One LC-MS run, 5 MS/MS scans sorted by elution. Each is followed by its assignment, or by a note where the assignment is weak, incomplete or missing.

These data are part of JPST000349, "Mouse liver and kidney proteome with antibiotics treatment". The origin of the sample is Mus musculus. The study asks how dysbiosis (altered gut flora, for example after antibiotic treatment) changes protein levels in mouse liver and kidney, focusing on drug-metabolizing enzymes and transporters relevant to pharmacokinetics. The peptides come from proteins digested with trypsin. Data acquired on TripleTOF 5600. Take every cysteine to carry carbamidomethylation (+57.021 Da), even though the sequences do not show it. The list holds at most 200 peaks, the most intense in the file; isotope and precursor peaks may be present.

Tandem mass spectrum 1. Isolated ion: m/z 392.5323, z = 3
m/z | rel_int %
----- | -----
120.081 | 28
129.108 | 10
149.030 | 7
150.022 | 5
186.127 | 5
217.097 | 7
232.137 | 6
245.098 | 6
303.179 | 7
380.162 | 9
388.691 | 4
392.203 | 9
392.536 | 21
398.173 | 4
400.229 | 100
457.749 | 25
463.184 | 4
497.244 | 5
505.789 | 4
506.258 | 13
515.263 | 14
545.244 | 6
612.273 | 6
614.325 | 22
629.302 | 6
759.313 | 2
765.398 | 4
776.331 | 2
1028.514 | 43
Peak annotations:
y2+ +GR: 232.137
y3+ +A: 303.179
y4+ +P: 400.229
y5+ +D: 515.263
y6+ +V: 614.325
y10+: 1028.514
y5-H2O+: 497.244
b5-NH3+: 545.244
b7-NH3++: 380.162
Imm-F: 120.081
Candidates:
- FNDGKVDPAGR [0.99]

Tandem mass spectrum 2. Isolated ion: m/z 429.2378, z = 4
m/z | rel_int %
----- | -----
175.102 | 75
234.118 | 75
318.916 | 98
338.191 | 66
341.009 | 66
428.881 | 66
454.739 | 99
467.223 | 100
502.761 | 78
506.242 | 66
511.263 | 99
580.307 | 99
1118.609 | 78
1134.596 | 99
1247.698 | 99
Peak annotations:
y3+ +EYR: 467.223
y3++: 234.118
y4+ +I: 580.307
b7++: 454.739
b10+ +LLI: 1247.698
y5-H2O++: 338.191
b4-H2O+: 511.263
b8-NH3++: 502.761
Candidates:
- KEDRLHELLIEYR [0.90]

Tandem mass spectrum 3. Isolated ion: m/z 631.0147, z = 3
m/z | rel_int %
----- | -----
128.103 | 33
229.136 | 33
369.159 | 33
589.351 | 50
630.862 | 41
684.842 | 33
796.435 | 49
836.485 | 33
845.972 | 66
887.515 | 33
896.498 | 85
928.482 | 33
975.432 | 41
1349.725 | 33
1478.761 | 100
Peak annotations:
y6+: 836.485
y9++ +ILD: 589.351
y11+ +GD: 1349.725
y12+ +E: 1478.761
y13++ +L: 796.435
y14++ +V: 845.972
y15++ +T: 896.498
Candidates:
- VTVLEGDILDTQYLRR [0.90]

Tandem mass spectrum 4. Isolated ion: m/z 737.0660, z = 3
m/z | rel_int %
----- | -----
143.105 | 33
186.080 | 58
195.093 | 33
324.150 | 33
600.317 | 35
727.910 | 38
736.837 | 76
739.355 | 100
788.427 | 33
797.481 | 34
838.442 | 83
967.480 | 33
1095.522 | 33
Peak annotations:
y5+: 739.355
y7+ +EV: 967.480
y8+ +Q: 1095.522
b8+: 797.481
Candidates:
- KIAVIGQSLFGQEVYCQLR [0.60]
- something unlisted [0.40]

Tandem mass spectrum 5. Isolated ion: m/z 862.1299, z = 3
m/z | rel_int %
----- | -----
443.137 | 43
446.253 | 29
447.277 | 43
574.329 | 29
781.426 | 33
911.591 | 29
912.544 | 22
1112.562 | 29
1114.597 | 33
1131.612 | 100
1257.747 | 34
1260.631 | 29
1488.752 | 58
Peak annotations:
y5+: 574.329
y10+: 1131.612
y11+ +E: 1260.631
y13+ +DL: 1488.752
Candidates:
- VLVLDEATAAIDLETDDLIQGTIR [0.60]
- something unlisted [0.40]